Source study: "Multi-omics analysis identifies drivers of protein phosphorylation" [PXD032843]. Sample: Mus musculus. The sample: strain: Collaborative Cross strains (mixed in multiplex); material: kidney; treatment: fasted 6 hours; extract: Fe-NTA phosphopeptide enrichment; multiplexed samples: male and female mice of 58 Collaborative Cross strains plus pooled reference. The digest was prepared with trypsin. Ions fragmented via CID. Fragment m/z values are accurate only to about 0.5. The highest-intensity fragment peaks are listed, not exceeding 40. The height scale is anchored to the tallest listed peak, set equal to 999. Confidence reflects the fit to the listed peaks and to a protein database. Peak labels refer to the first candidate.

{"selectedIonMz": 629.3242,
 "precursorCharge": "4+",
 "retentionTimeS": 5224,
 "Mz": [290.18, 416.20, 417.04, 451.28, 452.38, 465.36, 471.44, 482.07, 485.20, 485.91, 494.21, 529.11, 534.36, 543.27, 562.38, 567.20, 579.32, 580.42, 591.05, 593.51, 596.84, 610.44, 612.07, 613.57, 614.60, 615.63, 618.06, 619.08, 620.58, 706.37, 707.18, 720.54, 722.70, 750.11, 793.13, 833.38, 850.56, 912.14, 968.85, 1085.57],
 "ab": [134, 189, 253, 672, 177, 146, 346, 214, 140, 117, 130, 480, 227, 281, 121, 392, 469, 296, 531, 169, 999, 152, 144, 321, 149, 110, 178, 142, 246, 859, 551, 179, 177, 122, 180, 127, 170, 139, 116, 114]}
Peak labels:
451.28,y1 +K(tmtpro)
579.32,y2 +Q
290.18,y2(2+)
529.11,y7(2+)
593.51,y8(2+) +E
706.37,y10(2+) +PE
750.11,y11(2+) +S
912.14,b14(2+)
968.85,b15(2+) +L
562.38,y2-NH3
610.44,b3-H2O
1085.57,b7-H2O
452.38,y1 iso1
Candidates, best first:
#1 (tmtpro)-GVS(ph)WDSSPEEPGPLLQK(tmtpro) (confidence 0.60)
#2 (tmtpro)-GVSWDSS(ph)PEEPGPLLQK(tmtpro) (confidence 0.30)
#3 (tmtpro)-GVSWDS(ph)SPEEPGPLLQK(tmtpro) (confidence 0.05)
From protein: Inositol 1,4,5-triphosphate receptor associated 1 (Irag1, Q9WUX5); Taxon: Mus musculus